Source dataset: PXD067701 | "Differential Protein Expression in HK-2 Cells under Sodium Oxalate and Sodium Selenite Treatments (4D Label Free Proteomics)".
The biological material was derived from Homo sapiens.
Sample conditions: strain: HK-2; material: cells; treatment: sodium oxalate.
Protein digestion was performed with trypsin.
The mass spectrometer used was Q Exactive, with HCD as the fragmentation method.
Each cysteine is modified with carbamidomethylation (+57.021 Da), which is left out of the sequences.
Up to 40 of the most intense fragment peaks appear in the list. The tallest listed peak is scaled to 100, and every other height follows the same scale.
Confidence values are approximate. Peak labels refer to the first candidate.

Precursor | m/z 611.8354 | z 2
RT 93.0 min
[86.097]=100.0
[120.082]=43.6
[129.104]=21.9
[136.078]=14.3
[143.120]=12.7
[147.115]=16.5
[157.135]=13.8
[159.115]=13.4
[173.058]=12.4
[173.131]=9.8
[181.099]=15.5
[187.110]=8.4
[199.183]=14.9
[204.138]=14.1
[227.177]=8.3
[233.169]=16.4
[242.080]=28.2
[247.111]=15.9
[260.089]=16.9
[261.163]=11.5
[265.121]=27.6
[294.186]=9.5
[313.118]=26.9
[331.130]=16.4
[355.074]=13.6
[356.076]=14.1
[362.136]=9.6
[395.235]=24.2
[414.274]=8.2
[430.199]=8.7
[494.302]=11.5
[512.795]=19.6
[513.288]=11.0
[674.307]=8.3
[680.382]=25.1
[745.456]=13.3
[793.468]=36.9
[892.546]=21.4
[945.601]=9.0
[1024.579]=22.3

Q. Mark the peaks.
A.
mz,ion
147.115,y1+
294.186,y2+
395.235,y3+
494.302,y4+
680.382,y5+
793.468,y6+
892.546,y7+
173.058,b2+
260.089,b3+
331.130,b4+
430.199,b5+
129.104,y1-H2O+
242.080,b3-H2O+
313.118,b4-H2O+
86.097,immonium L/I
120.082,immonium F

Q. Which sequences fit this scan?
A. DGSAVIWVTFK
Chance of being right: 99%

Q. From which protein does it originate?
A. Coactosin-like protein (COTL1, Q14019), residues 20 to 30.